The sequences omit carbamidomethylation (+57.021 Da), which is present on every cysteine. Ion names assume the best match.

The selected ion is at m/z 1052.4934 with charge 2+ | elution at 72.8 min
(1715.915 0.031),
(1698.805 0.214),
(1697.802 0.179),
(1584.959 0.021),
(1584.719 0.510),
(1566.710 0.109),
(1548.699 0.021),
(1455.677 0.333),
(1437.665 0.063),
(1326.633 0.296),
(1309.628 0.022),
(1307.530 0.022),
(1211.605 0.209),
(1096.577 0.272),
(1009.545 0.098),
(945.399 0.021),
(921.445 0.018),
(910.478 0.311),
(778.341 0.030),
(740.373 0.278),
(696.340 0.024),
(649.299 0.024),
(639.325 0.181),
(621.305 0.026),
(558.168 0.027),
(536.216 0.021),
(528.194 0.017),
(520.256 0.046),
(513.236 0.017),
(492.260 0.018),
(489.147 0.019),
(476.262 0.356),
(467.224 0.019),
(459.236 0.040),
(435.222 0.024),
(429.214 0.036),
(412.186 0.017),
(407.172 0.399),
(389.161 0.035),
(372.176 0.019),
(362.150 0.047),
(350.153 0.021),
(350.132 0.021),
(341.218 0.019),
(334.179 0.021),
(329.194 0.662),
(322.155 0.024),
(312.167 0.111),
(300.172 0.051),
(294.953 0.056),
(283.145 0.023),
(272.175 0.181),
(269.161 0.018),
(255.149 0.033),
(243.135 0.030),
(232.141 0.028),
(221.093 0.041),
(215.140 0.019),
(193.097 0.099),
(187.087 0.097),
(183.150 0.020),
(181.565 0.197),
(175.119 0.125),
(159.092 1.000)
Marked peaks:
175.12 y1
232.14 y2
329.19 y3
476.26 y4
639.33 y5
740.37 y6
910.48 y7
1009.55 y8
1096.58 y9
1211.61 y10
1326.63 y11
1455.68 y12
1584.72 y13
1697.80 y14
221.09 b2
407.17 b3
520.26 b4
649.30 b5
778.34 b6
312.17 y3-NH3
459.24 y4-NH3
1437.67 y12-H2O
1566.71 y13-H2O
389.16 b3-H2O
193.10 a2
492.26 a4
621.31 a5
215.14 int. IE-CO
243.14 int. IE
272.18 int. WI-CO
300.17 int. WI
322.16 int. YW-CO
350.15 int. YW
372.18 int. IEE
412.19 int. TYF
429.21 int. WIE
435.22 int. K[+42.0106]TY
489.15 int. EEDD
159.09 immonium W
1698.81 y14 isotope
Suggested sequence: GYWIEEDDSVK[+42.0106]TYFPGR - near certain
Modifications: acetylation on K11
Elemental formula: C97H134N22O31
Precursor mass error: +6.5 ppm
Explained intensity: 89%
Bond coverage: 15 of 16
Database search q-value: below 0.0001
Source protein: Phenylalanine--tRNA ligase beta subunit (FRS1, P15624)
Organism: Saccharomyces cerevisiae
Measured neutral mass: 2102.972 Da
Order not fixed by the main ion series: G1-Y2

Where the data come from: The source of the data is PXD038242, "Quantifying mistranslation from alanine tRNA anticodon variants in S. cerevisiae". Organism of origin: Saccharomyces cerevisiae. Recorded for this sample: material: cells; medium: medium lacking leucine and uracil. Protein cleavage by trypsin. Fragmentation by HCD; spectra measured on Orbitrap Eclipse.